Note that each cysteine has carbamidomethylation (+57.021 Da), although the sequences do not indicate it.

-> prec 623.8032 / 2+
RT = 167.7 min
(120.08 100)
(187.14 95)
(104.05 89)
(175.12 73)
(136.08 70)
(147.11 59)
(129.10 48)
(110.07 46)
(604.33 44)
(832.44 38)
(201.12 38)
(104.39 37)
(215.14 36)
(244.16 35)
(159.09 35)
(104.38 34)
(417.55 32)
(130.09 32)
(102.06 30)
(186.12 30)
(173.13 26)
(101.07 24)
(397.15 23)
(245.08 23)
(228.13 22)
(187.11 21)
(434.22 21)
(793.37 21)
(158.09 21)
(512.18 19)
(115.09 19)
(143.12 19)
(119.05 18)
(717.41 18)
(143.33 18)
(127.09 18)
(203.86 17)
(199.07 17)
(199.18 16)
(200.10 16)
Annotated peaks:
- y1, 147.11
- y4, 434.22
- y6, 604.33
- y7, 717.41
- y8, 832.44
- y1-H2O, 129.10
- y1-NH3, 130.09
- y2-NH3, 201.12
- b4-H2O, 397.15
- b5-H2O, 512.18
- Q immonium, 101.07
- E immonium, 102.06
- M immonium, 104.05
Candidate: [-17.0265]-QAMTDIGLESAK 90%
Molecular formula: C52H87N13O20S
Mass error: +0.6 ppm
Backbone bonds with an ion: 5 of 11
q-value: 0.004
From protein: Carbamoyl phosphate synthase large chain (carB, A0ABR4R870)
Protein's organism: Bordetella bronchiseptica
Precursor neutral mass: 1245.592 Da

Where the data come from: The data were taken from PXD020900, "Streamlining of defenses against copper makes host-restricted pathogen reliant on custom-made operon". Organism(s): Bordetella bronchiseptica. Recorded for this sample: material: cells; medium: Stainer-Scholte medium. Proteins were subjected to digestion with trypsin. The experiment used Q Exactive as its mass spectrometer.